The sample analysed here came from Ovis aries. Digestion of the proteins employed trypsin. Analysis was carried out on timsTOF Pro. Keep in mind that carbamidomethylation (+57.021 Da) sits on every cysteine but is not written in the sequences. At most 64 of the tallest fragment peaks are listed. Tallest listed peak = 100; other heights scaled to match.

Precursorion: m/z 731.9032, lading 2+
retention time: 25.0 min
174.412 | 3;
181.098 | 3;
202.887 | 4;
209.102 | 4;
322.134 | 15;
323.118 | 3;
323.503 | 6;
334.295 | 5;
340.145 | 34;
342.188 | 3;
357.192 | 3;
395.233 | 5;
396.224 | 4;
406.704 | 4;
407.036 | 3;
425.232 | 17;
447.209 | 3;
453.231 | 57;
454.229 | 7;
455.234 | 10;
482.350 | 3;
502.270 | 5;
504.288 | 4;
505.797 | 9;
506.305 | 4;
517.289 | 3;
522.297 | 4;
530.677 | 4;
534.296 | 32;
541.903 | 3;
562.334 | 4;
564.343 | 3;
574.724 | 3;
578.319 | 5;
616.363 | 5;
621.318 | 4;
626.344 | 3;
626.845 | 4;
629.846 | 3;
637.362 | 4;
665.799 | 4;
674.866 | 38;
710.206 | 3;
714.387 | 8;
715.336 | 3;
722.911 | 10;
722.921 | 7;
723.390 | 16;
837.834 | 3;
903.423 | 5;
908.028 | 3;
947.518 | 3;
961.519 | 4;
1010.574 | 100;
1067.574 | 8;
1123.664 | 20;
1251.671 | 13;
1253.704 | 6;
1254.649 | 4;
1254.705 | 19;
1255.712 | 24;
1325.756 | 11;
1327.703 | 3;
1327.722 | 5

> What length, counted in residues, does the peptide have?
Number of residues: 13.

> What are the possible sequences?
#1 HAMLPANLIQAQR (0.99)

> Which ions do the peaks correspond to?
209.102 = b(2), 322.134 = b(3)-H2O, 340.145 = b(3), 342.188 = MLP internal, 357.192 = y(3)-NH3, 396.224 = LPAN internal, 425.232 = a(4), 453.231 = b(4), 502.270 = y(4), 505.797 = y(9)++, 562.334 = y(10)++, 621.318 = b(6), 723.390 = prec-NH3++, 961.519 = b(9), 1010.574 = y(9), 1123.664 = y(10), 1254.705 = y(11), 1255.712 = y(11) isotope, 1325.756 = y(12)

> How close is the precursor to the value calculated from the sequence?
m/z calculated: 731.9010. Resulting error: +3.0 ppm.